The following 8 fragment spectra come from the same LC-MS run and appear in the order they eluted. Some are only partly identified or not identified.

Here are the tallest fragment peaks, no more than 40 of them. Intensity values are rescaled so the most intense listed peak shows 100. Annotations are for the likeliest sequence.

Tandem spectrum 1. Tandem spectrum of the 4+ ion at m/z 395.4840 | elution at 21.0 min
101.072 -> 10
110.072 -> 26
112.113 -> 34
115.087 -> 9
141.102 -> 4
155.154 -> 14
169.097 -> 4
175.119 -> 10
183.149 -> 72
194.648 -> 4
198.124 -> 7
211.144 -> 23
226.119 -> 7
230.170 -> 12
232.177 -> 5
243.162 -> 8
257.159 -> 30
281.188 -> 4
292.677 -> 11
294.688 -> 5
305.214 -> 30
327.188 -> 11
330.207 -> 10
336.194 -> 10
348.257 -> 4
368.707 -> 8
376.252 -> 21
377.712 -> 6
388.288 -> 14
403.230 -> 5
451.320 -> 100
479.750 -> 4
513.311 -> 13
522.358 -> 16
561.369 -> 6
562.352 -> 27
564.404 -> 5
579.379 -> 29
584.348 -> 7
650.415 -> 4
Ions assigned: imm. H 110.072, b2^2 257.159, b3^2 292.677, tag ion 305.214, b4-H2O^2 327.188, b4^2 336.194, a1 348.257, b1 376.252, b5-H2O^2 377.712, y1 451.320, b7^2 479.750, b2 513.311, y2 522.358, b3 584.348
Plausible peptides:
1. [TMTpro]-AHASTEGVAK[TMTpro], probability 99%
Bonds covered: 7 of 9 | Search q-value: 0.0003 | Measured neutral mass: 1577.907 Da

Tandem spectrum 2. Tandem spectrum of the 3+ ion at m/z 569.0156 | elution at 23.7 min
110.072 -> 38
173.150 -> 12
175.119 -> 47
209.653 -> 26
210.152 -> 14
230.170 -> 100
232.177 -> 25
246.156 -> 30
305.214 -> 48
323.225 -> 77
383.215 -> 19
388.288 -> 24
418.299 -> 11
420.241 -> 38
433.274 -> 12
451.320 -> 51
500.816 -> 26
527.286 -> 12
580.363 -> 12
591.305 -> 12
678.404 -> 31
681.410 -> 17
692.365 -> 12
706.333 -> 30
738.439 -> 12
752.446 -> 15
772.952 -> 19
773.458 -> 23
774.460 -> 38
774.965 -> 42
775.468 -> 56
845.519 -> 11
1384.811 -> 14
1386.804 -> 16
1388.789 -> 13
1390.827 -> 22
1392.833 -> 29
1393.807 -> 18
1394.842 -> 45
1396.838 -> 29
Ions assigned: tag ion 305.214, b1 420.241, y1 451.320, y2 580.363, y3 681.410, y4 752.446
Plausible peptides:
1. [TMTpro]-DK[TMTpro]TATEK[TMTpro], probability 90%
Bonds covered: 5 of 6 | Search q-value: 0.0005 | Measured neutral mass: 1704.025 Da

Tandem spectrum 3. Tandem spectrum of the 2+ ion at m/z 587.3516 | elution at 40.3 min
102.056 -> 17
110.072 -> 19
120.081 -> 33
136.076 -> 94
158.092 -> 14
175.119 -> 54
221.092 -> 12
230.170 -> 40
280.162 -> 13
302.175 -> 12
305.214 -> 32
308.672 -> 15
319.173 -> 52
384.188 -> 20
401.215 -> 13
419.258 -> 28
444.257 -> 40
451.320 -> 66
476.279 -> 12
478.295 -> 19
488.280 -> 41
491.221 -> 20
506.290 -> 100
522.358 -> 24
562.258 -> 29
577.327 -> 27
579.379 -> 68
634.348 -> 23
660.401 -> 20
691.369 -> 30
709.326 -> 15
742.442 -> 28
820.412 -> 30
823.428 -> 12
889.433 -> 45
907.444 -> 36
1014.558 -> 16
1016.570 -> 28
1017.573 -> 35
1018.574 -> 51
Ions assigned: imm. E 102.056, y1-NH3 158.092, y1 175.119, tag ion 305.214, y3-NH3 384.188, y3 401.215, b3 660.401
Plausible peptides:
1. [TMTpro]-LNQLPER, probability 85%
Bonds covered: 3 of 6 | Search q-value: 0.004 | Measured neutral mass: 1172.689 Da
Probable second peptide in the scan: [TMTpro]-NGTGGESIYGAK[TMTpro] (3+, m/z 587.99): y1 451.320, b2 476.279, y2 522.358, b3 577.327, y3 579.379, b4 634.348, b5 691.369, y4 742.442, b6 820.412, b7 907.444

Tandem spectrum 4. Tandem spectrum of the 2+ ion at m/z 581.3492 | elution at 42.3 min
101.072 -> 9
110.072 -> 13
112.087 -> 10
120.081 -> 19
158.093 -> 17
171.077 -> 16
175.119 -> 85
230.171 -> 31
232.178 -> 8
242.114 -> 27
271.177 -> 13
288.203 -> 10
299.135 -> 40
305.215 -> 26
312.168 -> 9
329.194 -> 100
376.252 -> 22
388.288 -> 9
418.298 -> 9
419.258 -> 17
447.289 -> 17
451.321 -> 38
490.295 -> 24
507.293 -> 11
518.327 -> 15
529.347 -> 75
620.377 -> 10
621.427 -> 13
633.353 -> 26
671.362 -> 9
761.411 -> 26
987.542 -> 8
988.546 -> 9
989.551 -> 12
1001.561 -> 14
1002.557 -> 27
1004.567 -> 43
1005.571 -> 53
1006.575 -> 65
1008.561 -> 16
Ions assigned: imm. Q 101.072, imm. R-NH3 112.087, y1-NH3 158.093, y1 175.119, y2-NH3 271.177, y2 288.203, tag ion 305.215, b1 376.252, b2 447.289, b3 518.327, y4 529.347, b4 633.353, b5 761.411
Plausible peptides:
1. [TMTpro]-AAADQILR, probability 99%
Bonds covered: 7 of 7 | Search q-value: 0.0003 | Measured neutral mass: 1160.684 Da

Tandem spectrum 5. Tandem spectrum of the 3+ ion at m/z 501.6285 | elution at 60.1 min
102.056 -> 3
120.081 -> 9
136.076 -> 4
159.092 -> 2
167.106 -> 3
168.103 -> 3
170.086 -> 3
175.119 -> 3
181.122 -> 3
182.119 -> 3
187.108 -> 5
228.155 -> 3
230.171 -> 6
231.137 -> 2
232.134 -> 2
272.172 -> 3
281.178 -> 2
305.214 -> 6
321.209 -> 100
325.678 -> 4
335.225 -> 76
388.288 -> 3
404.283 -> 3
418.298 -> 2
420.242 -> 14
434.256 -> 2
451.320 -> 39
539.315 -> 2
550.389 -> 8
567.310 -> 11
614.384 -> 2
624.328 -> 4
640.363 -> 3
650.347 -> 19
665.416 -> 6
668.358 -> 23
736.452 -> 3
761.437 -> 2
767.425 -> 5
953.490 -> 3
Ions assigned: imm. F 120.081, tag ion 305.214, b1 420.242, y1 451.320, a2 539.315, y2 550.389, b2 567.310, a3 640.363, b3-H2O 650.347, y3 665.416, b3 668.358, y4 736.452, b4 767.425, b6 953.490
Plausible peptides:
1. [TMTpro]-DFTVADVK[TMTpro], probability 99%
Bonds covered: 7 of 7 | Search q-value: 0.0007 | Measured neutral mass: 1501.864 Da

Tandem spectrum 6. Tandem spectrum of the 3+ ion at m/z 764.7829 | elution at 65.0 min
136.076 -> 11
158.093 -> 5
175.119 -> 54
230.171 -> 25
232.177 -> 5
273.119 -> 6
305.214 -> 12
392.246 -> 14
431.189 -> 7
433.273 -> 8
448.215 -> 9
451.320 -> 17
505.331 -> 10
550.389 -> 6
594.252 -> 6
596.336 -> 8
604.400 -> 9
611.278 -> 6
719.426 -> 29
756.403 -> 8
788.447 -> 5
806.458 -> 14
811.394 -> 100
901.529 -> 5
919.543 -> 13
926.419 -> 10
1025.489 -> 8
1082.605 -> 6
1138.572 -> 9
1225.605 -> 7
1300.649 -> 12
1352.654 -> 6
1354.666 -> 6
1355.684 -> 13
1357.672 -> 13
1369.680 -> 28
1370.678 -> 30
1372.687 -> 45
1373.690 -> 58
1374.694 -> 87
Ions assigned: tag ion 305.214, y5^2 433.273, y1 451.320, y2 550.389
Plausible peptides:
1. [TMTpro]-FEEGK[TMTpro]LDDSIVK[TMTpro], probability 75%
Measured neutral mass: 2291.327 Da
Probable second peptide in the scan: [TMTpro]-SLVDSLYGTDR (2+, m/z 765.41): y1 175.119, y4 448.215, b2 505.331, b3 604.400, y5 611.278, b4 719.426, b5 806.458, y7 811.394, b6 919.543, y8 926.419, y9 1025.489, b7 1082.605, y10 1138.572

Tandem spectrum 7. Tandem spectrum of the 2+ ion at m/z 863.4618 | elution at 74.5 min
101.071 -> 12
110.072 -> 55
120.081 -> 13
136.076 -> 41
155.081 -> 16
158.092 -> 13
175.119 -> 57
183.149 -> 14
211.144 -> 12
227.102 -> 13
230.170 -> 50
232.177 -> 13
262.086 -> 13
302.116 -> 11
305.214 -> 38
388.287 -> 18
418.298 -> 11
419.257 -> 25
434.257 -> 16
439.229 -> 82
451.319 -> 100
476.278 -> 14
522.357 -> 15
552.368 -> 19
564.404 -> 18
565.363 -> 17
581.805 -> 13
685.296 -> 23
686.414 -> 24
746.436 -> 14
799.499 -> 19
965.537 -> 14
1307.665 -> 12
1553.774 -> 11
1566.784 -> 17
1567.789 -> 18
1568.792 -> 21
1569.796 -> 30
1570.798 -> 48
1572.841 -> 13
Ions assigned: imm. Y 136.076, y1-NH3 158.092, y1 175.119, tag ion 305.214, b1 419.257, y3 439.229, b2 476.278, y5 685.296, b4 686.414, b5 799.499, y11 1307.665
Plausible peptides:
1. [TMTpro]-NGPIILEMDTYR, probability 99%
Bonds covered: 7 of 11 | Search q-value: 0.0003 | Measured neutral mass: 1724.909 Da

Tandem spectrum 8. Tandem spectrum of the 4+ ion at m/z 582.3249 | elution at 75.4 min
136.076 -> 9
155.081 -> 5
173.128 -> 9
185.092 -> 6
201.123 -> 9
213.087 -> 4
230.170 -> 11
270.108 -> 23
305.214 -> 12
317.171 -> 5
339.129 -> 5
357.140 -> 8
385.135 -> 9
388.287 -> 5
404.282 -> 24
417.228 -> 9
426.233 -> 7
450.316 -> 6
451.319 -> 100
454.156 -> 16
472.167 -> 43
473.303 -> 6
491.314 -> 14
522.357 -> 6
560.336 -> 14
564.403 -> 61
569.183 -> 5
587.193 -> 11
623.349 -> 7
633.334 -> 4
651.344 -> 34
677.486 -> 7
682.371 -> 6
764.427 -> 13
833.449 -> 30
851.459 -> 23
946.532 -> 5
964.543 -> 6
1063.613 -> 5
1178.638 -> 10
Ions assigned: int PG 155.081, int LS-CO 173.128, int DP-CO 185.092, int LS 201.123, int DP 213.087, int DPG 270.108, tag ion 305.214, int PGDS 357.140, int DPGD 385.135, b1 404.282, y1 451.319, int PGDSD 472.167, b2-H2O 473.303, b2 491.314, y2 564.403, a3 623.349, b3-H2O 633.334, b3 651.344, y3 677.486, b4 764.427, b5-H2O 833.449, b5 851.459, b6-H2O 946.532, b6 964.543, b7 1063.613, b8 1178.638
Plausible peptides:
1. [TMTpro]-VSC[Carbamidomethyl]LSIVDPGDSDIIK[TMTpro], probability 99%
Bonds covered: 11 of 15 | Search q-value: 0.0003 | Measured neutral mass: 2325.270 Da

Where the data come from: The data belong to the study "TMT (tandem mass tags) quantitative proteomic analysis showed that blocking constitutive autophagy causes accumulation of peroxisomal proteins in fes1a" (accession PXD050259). This one is from Arabidopsis thaliana. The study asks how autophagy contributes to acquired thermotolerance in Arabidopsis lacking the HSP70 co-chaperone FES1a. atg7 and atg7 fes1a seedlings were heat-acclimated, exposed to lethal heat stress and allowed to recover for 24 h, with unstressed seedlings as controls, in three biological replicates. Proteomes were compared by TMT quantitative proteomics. Sample details: material: seedlings; medium: MS solid medium. The digesting enzyme was trypsin. The mass spectrometer used was Q Exactive HF, with HCD as the fragmentation method.